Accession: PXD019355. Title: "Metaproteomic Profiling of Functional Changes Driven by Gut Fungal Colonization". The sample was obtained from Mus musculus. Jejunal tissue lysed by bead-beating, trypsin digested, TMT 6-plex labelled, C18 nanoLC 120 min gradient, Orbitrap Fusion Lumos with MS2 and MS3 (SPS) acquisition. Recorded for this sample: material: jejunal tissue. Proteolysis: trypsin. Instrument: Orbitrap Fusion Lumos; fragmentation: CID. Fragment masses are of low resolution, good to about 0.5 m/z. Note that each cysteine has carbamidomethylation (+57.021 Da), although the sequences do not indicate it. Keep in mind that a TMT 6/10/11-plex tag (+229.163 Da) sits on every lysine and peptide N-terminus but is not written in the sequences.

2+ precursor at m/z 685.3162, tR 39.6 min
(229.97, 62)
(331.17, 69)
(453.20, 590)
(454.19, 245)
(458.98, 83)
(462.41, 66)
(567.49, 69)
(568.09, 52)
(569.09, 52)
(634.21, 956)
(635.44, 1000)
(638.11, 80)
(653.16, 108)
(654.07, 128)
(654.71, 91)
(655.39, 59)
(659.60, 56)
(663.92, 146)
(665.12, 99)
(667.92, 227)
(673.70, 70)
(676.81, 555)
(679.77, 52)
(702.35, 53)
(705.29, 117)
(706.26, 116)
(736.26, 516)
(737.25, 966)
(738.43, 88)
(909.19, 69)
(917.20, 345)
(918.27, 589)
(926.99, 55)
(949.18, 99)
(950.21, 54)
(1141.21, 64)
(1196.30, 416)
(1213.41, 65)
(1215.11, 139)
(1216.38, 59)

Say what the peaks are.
{"331.17": "b1", "453.20": "y3", "454.19": "y3+i", "568.09": "y4", "634.21": "b4", "705.29": "b5", "736.26": "y6"}

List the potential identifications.
TMGDAPDYDR (near certain, 99%)